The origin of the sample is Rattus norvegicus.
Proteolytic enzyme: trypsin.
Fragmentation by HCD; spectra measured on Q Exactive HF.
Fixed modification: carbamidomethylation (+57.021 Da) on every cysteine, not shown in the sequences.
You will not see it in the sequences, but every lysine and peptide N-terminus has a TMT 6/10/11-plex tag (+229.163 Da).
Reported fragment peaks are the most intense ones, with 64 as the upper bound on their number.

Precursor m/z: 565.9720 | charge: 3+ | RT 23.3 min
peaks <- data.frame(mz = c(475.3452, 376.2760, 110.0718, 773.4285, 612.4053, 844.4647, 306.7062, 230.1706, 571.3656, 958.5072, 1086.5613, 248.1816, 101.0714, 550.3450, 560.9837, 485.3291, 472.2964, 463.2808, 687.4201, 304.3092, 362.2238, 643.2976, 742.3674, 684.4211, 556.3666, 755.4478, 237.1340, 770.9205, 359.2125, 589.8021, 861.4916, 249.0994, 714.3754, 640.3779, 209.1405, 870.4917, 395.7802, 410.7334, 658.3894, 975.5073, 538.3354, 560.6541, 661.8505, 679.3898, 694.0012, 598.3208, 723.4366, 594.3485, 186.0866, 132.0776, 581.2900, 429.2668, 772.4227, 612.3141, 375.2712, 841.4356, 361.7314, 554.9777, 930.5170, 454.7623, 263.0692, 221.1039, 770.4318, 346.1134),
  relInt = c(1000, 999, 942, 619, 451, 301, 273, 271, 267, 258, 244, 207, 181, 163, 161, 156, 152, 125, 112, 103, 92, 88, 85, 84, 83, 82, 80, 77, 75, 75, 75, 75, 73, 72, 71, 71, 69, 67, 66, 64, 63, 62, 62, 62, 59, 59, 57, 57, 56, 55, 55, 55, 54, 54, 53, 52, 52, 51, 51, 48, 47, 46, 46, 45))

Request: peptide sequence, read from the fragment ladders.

For the precursor at m/z 565.9720 in charge state 3+, the neutral mass is 1694.894 Da.

y ladder (C-terminus first), start = water + proton (19.018):
y1 376.2760: +357.2582 = K(+229.16)
y3 550.3450: +174.0690 = tentatively S + S
y4 679.3898: +129.0448 = E
Intact peptide (MH+) less the final y ion: 1016.51 = residues left unassigned

b series, N-terminal residue first, counted from a proton (1.007):
b(n) 485.3291: +484.3218 = perhaps R + V, after taking off the terminal +229.16 (order unknown)
b(n) 556.3666: +71.0375 = A
b(n) 684.4211: +128.0545 = Q
b(n) 755.4478: +71.0267 = A
b(n) 870.4917: +115.0439 = D

Across the two ladders, b 870.4917 to the complement of y 679.3898: 147.03 = M(+15.99)

Result: [gap 484.3218]AQADM(ox)E[gap 174.0690]K, incomplete where a mass is shown.

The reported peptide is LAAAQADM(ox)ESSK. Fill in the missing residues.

484.3218: (tmt)-LAA, 484.321 by calculation
174.0690: SS, 174.064 by calculation
Whole peptide: calculated 1694.891 Da, measured 1694.894.

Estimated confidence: 0.99
Annotated peaks: {"Q immonium": 101.07, "whole tag": 230.17, "y1": 376.28, "b3": 485.33, "y3": 550.35, "b4": 556.37, "y4": 679.39, "b5": 684.42, "b6": 755.45, "b7": 870.49}
Looks chimeric with: ELVSDANQHVK/3 at m/z 566.66, with b2 472.30, y2 475.35, b3 571.37, y3 612.41, b5 773.43, b6 844.46, b7 958.51, b8 1086.56